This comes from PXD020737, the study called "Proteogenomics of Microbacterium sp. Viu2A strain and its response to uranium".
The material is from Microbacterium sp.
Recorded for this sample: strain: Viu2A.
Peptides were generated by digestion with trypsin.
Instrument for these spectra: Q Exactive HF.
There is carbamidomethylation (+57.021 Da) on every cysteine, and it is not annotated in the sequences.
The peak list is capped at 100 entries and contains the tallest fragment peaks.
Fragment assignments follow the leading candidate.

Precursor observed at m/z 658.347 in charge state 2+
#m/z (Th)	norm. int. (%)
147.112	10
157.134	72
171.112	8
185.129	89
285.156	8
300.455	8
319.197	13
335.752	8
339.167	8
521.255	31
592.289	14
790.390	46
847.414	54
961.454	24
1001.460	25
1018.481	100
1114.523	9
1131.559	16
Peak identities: 1018.481 (y11); 185.129 (b2); 157.134 (a2); 847.414 (y9); 790.390 (y8); 521.255 (y5); 961.454 (y10); 1131.559 (y12); 592.289 (y6); 319.197 (y3); 147.112 (y1); 1114.523 (y12-NH3); 171.112 (IG internal); 285.156 (IGN internal)
Ranked matches:
  LAIGNGPTASDTAK (99%)
Modified residues: none
Theoretical neutral mass: 1314.6779 Da
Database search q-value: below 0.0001